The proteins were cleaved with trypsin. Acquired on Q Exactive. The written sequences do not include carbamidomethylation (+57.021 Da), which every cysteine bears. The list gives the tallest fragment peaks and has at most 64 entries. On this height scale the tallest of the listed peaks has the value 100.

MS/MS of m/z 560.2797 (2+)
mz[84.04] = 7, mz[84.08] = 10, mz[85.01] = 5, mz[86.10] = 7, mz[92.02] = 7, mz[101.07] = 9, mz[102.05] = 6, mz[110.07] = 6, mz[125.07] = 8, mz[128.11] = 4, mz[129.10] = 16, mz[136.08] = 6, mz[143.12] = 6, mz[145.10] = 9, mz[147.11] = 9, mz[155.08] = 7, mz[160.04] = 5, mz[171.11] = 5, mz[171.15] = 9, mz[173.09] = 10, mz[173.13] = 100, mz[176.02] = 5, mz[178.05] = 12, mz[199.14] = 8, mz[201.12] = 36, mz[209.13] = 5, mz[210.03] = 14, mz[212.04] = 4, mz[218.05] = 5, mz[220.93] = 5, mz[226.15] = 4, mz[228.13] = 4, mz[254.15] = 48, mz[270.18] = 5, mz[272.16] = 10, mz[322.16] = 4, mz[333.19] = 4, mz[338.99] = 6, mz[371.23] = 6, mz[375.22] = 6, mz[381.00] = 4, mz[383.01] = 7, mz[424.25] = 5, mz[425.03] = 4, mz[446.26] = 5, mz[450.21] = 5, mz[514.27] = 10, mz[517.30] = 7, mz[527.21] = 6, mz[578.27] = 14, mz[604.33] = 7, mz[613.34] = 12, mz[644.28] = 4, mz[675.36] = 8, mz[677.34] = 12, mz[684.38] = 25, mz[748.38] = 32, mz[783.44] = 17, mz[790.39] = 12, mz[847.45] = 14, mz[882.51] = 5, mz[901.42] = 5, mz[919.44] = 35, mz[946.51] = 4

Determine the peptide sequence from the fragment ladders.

Precursor m/z 560.2797, charge 2+, neutral mass 1118.545 Da.

Stepping through the y ions from the C-terminus, beginning from water plus a proton (19.018):
y1 147.11: +128.09 = K
y3 375.22: +228.11 = a gap that fits D + L/I, or E + V, or M + P (order open)
y4 446.26: +71.04 = A
y5 517.30: +71.04 = A
y6 604.33: +87.03 = S
y7 675.36: +71.03 = A
y8 790.39: +115.03 = D
y9 919.44: +129.05 = E
Remainder from the last y ion to MH+: 200.11 = a gap that fits L/I + S, or T + V (order open)

Together the steps give <200.11>EDASAA<228.11>K, with each open stretch written as its mass.

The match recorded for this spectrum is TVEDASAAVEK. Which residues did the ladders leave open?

TV weighs 200.116, for the gap of 200.11.
VE weighs 228.111, for the gap of 228.11.
Its calculated mass is 1118.546 Da, and the precursor gives 1118.545.

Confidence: 0.99
Peak annotations: 84.04 -> E-18 immonium; 84.08 -> K-17 immonium; 102.05 -> E immonium; 129.10 -> y(1)-18; 147.11 -> y(1); 173.13 -> a(2); 201.12 -> b(2); 375.22 -> y(3); 446.26 -> y(4); 517.30 -> y(5); 604.33 -> y(6); 675.36 -> y(7); 790.39 -> y(8); 901.42 -> y(9)-18; 919.44 -> y(9)